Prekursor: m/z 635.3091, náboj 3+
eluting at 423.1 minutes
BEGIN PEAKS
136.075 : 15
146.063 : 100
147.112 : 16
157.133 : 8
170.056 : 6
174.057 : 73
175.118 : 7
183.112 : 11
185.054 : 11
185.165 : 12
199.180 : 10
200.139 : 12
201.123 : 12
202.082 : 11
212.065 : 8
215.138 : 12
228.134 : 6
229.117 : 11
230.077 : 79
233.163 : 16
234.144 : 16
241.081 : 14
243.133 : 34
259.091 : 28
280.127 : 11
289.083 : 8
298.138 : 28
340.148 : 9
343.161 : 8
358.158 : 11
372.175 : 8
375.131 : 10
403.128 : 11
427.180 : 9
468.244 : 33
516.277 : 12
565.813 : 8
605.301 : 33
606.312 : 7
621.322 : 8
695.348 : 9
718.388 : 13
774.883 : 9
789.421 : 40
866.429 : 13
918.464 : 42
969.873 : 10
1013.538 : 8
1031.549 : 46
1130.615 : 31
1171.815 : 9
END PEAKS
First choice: [Acetyl]-MDNLEEVLEALHSFSK
P(correct): 0.99
Modified residues: acetylation on the N-terminus
Chemical formula: C83H130N20O29S
Mass error: +1.1 ppm
Explained intensity: 79%
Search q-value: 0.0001
Source protein: Serine/threonine-protein phosphatase 4 regulatory subunit 2 (TRIADDRAFT_55408, B3RUT7)
Fragment annotation: 147.112: y1 +K; 234.144: y2 +S; 468.244: y4 +SF; 605.301: y5 +H; 718.388: y6 +L; 789.421: y7 +A; 918.464: y8 +E; 1031.549: y9 +L; 516.277: y9^2; 1130.615: y10 +V; 565.813: y10^2; 174.057: b1 +[Acetyl]-M; 289.083: b2 +D; 403.128: b3 +N; 1013.538: y9-H2O; 621.322: y11-H2O^2; 146.063: a1; 375.131: a3; 200.139: int NL-CO; 201.123: int EV-CO; 202.082: int DN-CO; 215.138: int LE-CO; 228.134: int NL; 229.117: int EV; 230.077: int DN; 241.081: int EE-H2O; 243.133: int LE; 259.091: int EE; 340.148: int EEV-H2O; 343.161: int DNL; 358.158: int EEV; 372.175: int LEE

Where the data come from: Organism(s): Trichoplax sp. H2. Experimental condition: material: whole animals. Protein digestion was performed with trypsin. How were the spectra acquired? On Q Exactive, using HCD.